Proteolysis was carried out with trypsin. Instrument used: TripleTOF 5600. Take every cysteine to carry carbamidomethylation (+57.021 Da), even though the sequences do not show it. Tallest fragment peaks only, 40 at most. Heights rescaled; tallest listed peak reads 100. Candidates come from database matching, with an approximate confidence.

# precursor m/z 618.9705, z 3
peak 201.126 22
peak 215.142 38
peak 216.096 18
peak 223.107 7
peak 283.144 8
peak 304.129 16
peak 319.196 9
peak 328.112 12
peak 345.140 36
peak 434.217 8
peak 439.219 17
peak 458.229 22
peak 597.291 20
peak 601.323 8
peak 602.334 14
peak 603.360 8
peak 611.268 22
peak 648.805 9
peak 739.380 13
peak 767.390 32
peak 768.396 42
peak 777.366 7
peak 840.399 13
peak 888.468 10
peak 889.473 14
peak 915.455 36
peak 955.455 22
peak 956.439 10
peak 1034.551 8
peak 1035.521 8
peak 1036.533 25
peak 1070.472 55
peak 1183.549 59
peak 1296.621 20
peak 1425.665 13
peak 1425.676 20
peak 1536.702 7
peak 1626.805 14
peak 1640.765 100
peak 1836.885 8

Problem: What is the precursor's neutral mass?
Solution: First m/z − 1.00728, then × 3: 1853.890 Da.

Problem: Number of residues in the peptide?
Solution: 16 residues long.

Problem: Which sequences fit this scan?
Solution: TLSQEILDDTKGDYEK
Assignment confidence: 99%

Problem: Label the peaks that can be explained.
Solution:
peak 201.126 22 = ?
peak 215.142 38 = b2
peak 216.096 18 = internal SQ
peak 223.107 7 = ?
peak 283.144 8 = ?
peak 304.129 16 = ?
peak 319.196 9 = ?
peak 328.112 12 = ?
peak 345.140 36 = internal SQE
peak 434.217 8 = ?
peak 439.219 17 = y3
peak 458.229 22 = ?
peak 597.291 20 = ?
peak 601.323 8 = ?
peak 602.334 14 = ?
peak 603.360 8 = ?
peak 611.268 22 = y5
peak 648.805 9 = ?
peak 739.380 13 = ?
peak 767.390 32 = ?
peak 768.396 42 = ?
peak 777.366 7 = y13++
peak 840.399 13 = y7
peak 888.468 10 = ?
peak 889.473 14 = ?
peak 915.455 36 = ?
peak 955.455 22 = y8
peak 956.439 10 = ?
peak 1034.551 8 = ?
peak 1035.521 8 = ?
peak 1036.533 25 = ?
peak 1070.472 55 = y9
peak 1183.549 59 = y10
peak 1296.621 20 = y11
peak 1425.665 13 = ?
peak 1425.676 20 = y12
peak 1536.702 7 = y13-NH3
peak 1626.805 14 = ?
peak 1640.765 100 = y14
peak 1836.885 8 = ?

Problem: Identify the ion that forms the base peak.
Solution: The ion y14 gives the peak at m/z 1640.765; it corresponds to the last 14 residues (SQEILDDTKGDYEK), charge 1+.